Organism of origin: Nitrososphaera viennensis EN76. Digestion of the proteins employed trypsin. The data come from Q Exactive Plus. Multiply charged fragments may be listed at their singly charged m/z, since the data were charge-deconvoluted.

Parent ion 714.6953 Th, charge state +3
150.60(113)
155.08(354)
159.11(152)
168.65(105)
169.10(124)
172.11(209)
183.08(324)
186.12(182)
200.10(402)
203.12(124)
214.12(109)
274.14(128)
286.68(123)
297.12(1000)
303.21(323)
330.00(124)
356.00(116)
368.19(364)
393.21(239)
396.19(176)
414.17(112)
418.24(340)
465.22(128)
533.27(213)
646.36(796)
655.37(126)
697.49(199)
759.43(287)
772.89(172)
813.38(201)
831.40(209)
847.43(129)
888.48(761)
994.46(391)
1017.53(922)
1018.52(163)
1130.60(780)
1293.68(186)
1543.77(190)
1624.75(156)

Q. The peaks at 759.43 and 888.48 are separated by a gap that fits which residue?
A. Gap 129.05: glutamate (E), residue mass 129.04.

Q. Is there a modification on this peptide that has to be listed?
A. Modifications to report: none.

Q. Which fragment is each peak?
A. 303.21 (y2 +RK); 418.24 (y3 +D); 533.27 (y4 +D); 646.36 (y5 +L); 759.43 (y6 +L); 888.48 (y7 +E); 1017.53 (y8 +E); 1130.60 (y9 +L); 1293.68 (y10 +Y); 1543.77 (y12 +SY); 200.10 (b2 +QA); 183.08 (b2-17); 297.12 (b3-17); 396.19 (b4-17); 831.40 (b8-18); 994.46 (b9-18); 172.11 (a2); 186.12 (int. NV-28); 214.12 (int. NV); 274.14 (int. SVS); 414.17 (int. SYY)

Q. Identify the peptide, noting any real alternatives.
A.
* QANVSVSYYLEELLDDRK (firm)

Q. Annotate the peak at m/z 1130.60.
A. The ion y9 gives the peak at m/z 1130.60; it corresponds to the last 9 residues (LEELLDDRK), charge 1+.

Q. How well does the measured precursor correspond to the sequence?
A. Expected m/z 714.6953; deviation 0.0 ppm.

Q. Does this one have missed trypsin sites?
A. Yes, 1: after R17.